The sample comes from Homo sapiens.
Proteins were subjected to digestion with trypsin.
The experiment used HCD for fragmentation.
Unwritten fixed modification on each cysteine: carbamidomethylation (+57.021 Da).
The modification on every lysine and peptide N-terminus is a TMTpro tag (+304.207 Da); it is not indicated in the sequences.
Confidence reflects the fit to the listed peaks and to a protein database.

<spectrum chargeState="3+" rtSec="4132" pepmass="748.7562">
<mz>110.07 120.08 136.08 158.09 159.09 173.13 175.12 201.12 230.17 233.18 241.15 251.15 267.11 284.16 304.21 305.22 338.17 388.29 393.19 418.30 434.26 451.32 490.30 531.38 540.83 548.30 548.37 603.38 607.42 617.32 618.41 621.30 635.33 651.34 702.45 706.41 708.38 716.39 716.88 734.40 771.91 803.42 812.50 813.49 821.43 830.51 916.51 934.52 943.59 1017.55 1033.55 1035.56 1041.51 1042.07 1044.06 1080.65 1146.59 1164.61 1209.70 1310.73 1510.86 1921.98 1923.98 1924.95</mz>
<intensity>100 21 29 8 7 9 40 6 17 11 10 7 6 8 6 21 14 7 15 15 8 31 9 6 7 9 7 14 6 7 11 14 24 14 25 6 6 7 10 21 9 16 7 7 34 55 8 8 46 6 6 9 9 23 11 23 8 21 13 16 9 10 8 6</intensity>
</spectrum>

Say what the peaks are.
* 175.12 = y1
* 490.30 = y4
* 603.38 = y5
* 702.45 = y6
* 830.51 = y7
* 943.59 = y8
* 1080.65 = y9
* 540.83 = y9++
* 1209.70 = y10
* 1310.73 = y11
* 1510.86 = y13
* 434.26 = b1
* 548.30 = b2
* 635.33 = b3
* 734.40 = b4
* 821.43 = b5
* 934.52 = b6
* 1035.56 = b7
* 1164.61 = b8
* 651.34 = b9++
* 771.91 = b11++
* 158.09 = y1-NH3
* 812.50 = y7-H2O
* 813.49 = y7-NH3
* 617.32 = b3-H2O
* 716.39 = b4-H2O
* 803.42 = b5-H2O
* 916.51 = b6-H2O
* 1017.55 = b7-H2O
* 1146.59 = b8-H2O
* 706.41 = a4
* 173.13 = internal-SI-CO
* 201.12 = internal-SI
* 251.15 = internal-HL
* 267.11 = internal-EH
* 110.07 = imm. H
* 305.22 = intact tag

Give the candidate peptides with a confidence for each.
ENSVSITEHLQVITTLR
Certainty: confident, 99%